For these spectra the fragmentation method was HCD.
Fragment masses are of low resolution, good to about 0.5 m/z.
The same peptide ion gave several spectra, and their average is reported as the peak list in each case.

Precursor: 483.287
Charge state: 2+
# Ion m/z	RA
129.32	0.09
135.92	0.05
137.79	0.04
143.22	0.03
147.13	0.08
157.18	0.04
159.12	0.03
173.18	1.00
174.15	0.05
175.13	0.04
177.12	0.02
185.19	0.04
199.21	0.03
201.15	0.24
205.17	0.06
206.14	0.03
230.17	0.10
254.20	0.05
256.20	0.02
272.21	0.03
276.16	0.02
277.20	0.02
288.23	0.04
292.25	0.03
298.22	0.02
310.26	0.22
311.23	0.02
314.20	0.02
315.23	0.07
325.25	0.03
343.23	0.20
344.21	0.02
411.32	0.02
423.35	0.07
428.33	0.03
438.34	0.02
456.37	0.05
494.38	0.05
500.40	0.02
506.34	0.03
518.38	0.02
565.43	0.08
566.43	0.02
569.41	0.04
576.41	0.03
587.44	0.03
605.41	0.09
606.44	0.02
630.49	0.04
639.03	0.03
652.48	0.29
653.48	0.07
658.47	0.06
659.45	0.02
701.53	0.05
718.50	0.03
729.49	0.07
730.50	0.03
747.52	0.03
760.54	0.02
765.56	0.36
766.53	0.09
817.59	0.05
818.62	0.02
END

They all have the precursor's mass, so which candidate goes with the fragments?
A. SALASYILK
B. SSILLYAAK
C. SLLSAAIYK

Answer: C
Matched b and y ion counts: 4 for A, 4 for B and 9 for C.

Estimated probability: 0.99
Explained peaks: 129.32 is y1-H2O; 147.13 is y1; 173.18 is a2; 201.15 is b2; 292.25 is y2-H2O; 310.26 is y2; 314.20 is b3; 423.35 is y3; 494.38 is y4; 565.43 is y5; 566.43 is y5 iso1; 652.48 is y6; 653.48 is y6 iso1; 747.52 is y7-H2O; 765.56 is y7; 766.53 is y7 iso1